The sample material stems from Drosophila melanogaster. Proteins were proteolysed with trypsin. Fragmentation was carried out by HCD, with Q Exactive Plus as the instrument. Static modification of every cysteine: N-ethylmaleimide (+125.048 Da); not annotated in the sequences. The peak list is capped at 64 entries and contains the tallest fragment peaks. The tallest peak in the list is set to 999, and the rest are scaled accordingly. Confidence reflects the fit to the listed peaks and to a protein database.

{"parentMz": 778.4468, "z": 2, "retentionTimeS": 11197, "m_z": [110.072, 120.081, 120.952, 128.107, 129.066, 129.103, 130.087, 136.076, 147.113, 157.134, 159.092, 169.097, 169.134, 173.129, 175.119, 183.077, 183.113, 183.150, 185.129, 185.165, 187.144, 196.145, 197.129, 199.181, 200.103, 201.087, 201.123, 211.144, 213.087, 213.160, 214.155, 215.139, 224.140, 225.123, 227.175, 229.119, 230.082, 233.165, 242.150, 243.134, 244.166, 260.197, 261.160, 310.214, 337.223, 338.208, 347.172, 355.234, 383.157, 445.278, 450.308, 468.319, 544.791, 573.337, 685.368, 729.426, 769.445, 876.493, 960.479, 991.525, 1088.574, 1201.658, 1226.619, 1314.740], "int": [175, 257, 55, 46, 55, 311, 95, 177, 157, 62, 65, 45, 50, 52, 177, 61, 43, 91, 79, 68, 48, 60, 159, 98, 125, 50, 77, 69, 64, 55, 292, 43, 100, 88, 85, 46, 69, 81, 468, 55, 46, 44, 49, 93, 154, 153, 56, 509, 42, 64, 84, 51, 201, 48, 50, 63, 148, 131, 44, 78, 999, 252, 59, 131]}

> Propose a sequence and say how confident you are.
QLILPDFGVQGQLK
Probability correct: 0.99

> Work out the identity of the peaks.
Imm-F 120.081
y(1)-H2O 129.103
y(1)-NH3 130.087
y(1) 147.113
internal LP-CO 183.150
internal LI-CO 199.181
internal LP 211.144
internal PD 213.087
a(2) 214.155
b(2)-H2O 224.140
b(2)-NH3 225.123
internal LI 227.175
b(2) 242.150
y(2) 260.197
b(3)-H2O 337.223
b(3)-NH3 338.208
b(3) 355.234
y(4) 445.278
b(4)-H2O 450.308
b(4) 468.319
y(10)++ 544.791
y(5) 573.337
y(7) 729.426
precursor-H2O++ 769.445
y(8) 876.493
y(9) 991.525
y(10) 1088.574
y(11) 1201.658
y(12) 1314.740

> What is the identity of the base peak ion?
m/z 1088.574 is y(10): the last 10 residues (PDFGVQGQLK), charge 1+.

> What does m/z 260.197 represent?
m/z 260.197 is due to y(2), that is, the last 2 residues (LK), charge 1+.